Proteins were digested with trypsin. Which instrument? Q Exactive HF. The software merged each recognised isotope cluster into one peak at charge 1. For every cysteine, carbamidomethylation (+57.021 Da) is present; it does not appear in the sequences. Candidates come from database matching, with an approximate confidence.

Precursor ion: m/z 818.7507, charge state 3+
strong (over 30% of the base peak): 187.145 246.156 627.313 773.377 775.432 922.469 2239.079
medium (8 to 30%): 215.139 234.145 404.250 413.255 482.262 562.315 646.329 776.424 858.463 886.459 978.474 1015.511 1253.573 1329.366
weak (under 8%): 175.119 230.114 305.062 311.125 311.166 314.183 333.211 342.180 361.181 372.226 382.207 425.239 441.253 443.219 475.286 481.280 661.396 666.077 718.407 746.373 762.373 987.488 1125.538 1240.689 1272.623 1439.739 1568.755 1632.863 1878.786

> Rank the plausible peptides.
QTVLGM[Oxidation]PPFVADFLM[Oxidation]GGVSAAVSK
Estimated probability: 99%

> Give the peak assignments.
234.145  y2 +SK
333.211  y3 +V
404.250  y4 +A
475.286  y5 +A
562.315  y6 +S
661.396  y7 +V
718.407  y8 +G
775.432  y9 +G
922.469  y10 +M[Oxidation]
978.474  y19^2
230.114  b2 +QT
646.329  b6
987.488  b9 +PPF
1272.623  b12 +VAD
858.463  y10-64
311.166  b3-18
425.239  b4-17
481.280  b5-18
482.262  b5-17
776.424  b8-64
342.180  int. PPF
627.313  int. PPFVAD

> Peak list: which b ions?
b2, b6, b9 and b12.

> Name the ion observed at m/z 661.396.
The signal at m/z 661.396 is annotated y7: the last 7 residues (VSAAVSK), charge 1+.